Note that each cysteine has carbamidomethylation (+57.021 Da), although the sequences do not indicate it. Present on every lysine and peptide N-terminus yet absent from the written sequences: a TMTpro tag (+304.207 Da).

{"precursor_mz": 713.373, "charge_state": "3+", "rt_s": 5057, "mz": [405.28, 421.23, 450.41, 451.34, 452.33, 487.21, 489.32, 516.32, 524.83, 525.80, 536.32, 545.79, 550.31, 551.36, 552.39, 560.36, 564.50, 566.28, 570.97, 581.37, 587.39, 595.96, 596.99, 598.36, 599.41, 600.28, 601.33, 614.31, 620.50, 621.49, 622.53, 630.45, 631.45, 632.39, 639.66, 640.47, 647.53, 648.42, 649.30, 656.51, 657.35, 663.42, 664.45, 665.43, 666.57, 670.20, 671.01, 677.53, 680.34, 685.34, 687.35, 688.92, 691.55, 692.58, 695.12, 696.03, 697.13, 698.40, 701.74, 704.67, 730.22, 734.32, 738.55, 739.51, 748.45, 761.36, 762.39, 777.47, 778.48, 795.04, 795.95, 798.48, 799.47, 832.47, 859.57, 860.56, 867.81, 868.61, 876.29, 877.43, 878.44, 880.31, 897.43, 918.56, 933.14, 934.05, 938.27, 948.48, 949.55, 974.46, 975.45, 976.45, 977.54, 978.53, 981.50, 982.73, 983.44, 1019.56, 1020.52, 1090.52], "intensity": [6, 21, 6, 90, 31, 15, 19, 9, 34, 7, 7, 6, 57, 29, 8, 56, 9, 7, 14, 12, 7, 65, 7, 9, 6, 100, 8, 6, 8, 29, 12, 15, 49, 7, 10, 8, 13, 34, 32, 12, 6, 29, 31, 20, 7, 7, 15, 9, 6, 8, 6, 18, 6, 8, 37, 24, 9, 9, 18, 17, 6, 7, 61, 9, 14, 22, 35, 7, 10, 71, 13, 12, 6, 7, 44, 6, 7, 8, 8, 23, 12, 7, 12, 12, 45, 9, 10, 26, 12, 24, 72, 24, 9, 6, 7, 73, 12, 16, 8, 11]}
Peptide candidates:
#1 LSDNNEAAAADVLEFVR [0.90]
Chemical formula: C86[13C]7H149N23[15N]2O32
Calculated mass: 2137.0976 Da
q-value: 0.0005
Protein: Coatomer subunit beta (COPB1, P53618)
Location: 409-425
Protein's organism: Homo sapiens
Measured neutral mass: 2137.097 Da
Stretches of unproven order: L1-D3, N5-E6
Peak labels: 421.23 (y3) | 545.79 (y10 2+) | 550.31 (y4) | 560.36 (b8 2+) | 581.37 (y11 2+) | 595.96 (b9 2+) | 620.50 (b3) | 631.45 (b10 2+) | 663.42 (y5) | 688.92 (b11 2+) | 734.32 (b4) | 738.55 (b12 2+) | 762.39 (y6) | 795.04 (b13 2+) | 859.57 (b14 2+) | 877.43 (y7) | 878.44 (y7 isotope) | 933.14 (b15 2+) | 948.48 (y8) | 949.55 (y8 isotope) | 982.73 (b16 2+) | 1019.56 (y9) | 1020.52 (y9 isotope) | 1090.52 (y10)

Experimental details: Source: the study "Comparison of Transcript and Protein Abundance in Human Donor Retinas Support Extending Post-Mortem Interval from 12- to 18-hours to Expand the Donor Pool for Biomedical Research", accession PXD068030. The sample comes from Homo sapiens. Recorded for this sample: material: retina (macular punch inferior to fovea); mixed in multiplex: post-mortem interval 12 h and 18 h, 7 donors; fraction: high pH fraction 21% acetonitrile. Proteolysis: trypsin. Measured on Orbitrap Eclipse (CID). Fragments were measured at unit resolution, so match them within 0.5 m/z.